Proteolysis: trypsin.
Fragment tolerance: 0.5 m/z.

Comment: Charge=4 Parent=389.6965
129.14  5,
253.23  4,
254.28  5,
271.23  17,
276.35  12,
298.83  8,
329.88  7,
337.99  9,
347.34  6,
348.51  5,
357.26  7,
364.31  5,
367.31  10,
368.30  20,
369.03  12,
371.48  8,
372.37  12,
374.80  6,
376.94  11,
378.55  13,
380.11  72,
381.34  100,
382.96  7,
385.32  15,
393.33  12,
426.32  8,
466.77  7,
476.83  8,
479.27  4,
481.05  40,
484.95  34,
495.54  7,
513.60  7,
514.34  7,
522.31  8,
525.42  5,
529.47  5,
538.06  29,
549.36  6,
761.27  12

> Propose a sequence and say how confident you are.
NRNPNAKPDSWEK (0.99)

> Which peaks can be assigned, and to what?
y1-H2O at 129.14, b2-H2O at 253.23, b2-NH3 at 254.28, b2 at 271.23, y2 at 276.35, b5(2+) at 298.83, a3 at 357.26, b3-H2O at 367.31, b3-NH3 at 368.30, y6-H2O(2+) at 372.37, y6(2+) at 381.34, b3 at 385.32, y8(2+) at 481.05, y9(2+) at 538.06, y4 at 549.36, y6 at 761.27

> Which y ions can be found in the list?
y2, y4, y6, y8 and y9.